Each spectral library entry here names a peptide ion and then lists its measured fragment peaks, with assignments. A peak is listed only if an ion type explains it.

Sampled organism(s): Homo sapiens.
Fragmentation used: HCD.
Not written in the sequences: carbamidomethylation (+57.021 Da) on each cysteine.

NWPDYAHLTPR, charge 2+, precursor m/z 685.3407
110.071|0.215 = immonium H; 136.076|0.139 = immonium Y; 159.091|0.349 = immonium W; 175.119|0.140 = y1
187.144|0.206 = int(LT-CO); 213.087|0.115 = int(PD); 215.139|0.154 = int(LT); 272.170|0.102 = y2
273.134|0.938 = a2; 284.101|0.107 = b2-NH3; 301.129|0.249 = b2; 373.219|0.128 = y3
429.236|0.086 = y7(2+); 486.307|0.094 = y4; 535.275|0.465 = y9(2+); 623.368|0.145 = y5
694.403|0.121 = y6; 857.464|0.234 = y7; 972.498|0.195 = y8; 1069.542|1.000 = y9
Conf.: 90%

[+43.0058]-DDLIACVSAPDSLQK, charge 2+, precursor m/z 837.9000
101.071|0.074 = immonium Q; 129.102|0.127 = y1-H2O; 130.086|0.069 = y1-NH3; 147.113|0.200 = y1
274.067|0.192 = b2; 275.171|0.066 = y2; 359.156|0.235 = a3; 387.151|1.000 = b3
475.288|0.132 = y4; 500.235|0.453 = b4; 571.270|0.265 = b5; 687.368|0.462 = y6
845.436|0.273 = y8; 944.506|0.058 = y9; 1104.532|0.140 = y10; 1175.569|0.340 = y11
Conf.: 99%